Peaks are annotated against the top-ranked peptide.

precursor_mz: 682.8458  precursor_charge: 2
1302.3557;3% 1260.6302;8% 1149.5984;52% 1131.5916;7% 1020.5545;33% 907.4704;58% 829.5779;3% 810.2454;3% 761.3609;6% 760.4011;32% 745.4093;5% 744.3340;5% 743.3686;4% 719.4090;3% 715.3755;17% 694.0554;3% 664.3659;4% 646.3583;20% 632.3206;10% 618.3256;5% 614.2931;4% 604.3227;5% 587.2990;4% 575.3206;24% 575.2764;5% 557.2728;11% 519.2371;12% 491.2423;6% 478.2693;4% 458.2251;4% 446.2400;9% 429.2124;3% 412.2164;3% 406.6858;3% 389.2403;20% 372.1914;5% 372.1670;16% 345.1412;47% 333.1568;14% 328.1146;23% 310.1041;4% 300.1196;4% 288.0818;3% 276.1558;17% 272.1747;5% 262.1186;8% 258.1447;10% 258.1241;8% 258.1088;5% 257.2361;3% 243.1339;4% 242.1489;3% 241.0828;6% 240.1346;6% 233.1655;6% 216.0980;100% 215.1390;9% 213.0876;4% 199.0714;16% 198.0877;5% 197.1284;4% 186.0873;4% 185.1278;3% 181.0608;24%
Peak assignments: b(2) at 216.0980; y(7) at 907.4704; y(9) at 1149.5984; b(3) at 345.1412; y(8) at 1020.5545; y(6) at 760.4011; y(4) at 575.3206; b(3)-NH3 at 328.1146; y(3) at 389.2403; y(5) at 646.3583; y(2) at 276.1558; int. NAW at 372.1670; b(2)-NH3 at 199.0714; int. FNA at 333.1568; int. FNAW at 519.2371; y(2)-H2O at 258.1447; int. EL-CO at 215.1390; int. LFNA at 446.2400; y(10)-NH3 at 1260.6302; int. FN at 262.1186; int. AW at 258.1241; y(9)-H2O at 1131.5916; y(6)-NH3++ at 372.1914; int. QE at 258.1088; b(2)-H2O at 198.0877; y(6)-NH3 at 743.3686; b(4) at 458.2251; int. EL at 243.1339; int. NA at 186.0873; int. WIE at 429.2124
Leading candidate: SQELFNAWIEK
P(correct): 99%
Alternatives: -
Share of listed intensity explained: 75%
Backbone bonds with an ion: 8 of 10
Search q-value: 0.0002
Protein: Peptidyl-prolyl cis-trans isomerase SurA (surA, Q8KAA2)
Neutral mass: 1363.677 Da
Order not fixed by the main ion series: S1-Q2, E10-K11

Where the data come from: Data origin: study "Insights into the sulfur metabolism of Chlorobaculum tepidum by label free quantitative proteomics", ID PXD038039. The sample analysed here came from Chlorobaculum tepidum TLS. Cleaved with trypsin. Frag. method: HCD.